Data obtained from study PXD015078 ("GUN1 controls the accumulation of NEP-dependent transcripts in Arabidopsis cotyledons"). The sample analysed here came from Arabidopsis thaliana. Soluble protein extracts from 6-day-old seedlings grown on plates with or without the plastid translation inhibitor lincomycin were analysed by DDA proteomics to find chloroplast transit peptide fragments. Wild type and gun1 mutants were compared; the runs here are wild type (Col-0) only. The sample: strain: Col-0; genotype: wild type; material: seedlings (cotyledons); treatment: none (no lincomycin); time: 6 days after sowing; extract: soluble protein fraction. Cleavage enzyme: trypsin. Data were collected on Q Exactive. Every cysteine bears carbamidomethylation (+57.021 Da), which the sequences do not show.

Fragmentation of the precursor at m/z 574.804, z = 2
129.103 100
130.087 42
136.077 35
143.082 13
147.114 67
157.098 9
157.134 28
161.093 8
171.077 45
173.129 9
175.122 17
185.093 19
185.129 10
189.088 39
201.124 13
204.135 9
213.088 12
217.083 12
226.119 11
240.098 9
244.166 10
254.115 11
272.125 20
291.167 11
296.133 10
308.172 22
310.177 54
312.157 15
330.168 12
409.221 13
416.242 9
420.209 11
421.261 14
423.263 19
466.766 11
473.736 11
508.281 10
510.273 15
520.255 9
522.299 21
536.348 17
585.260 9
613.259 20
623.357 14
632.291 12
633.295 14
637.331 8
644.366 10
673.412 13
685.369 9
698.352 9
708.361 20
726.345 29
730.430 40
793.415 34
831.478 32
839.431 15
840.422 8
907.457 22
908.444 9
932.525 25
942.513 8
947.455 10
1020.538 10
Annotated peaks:
129.103 → y1-H2O
130.087 → y1-NH3
147.114 → y1
157.134 → a2
185.129 → b2
473.736 → y8-H2O++
508.281 → y4
637.331 → y5
644.366 → y6-CH4SO
708.361 → y6
947.455 → y8-NH3
Putative IDs:
1. AIQQAETM[+15.9949]IK (99%)
PTMs: oxidation on M8
Theoretical neutral mass: 1147.5907 Da
Backbone bonds with an ion: 5 of 9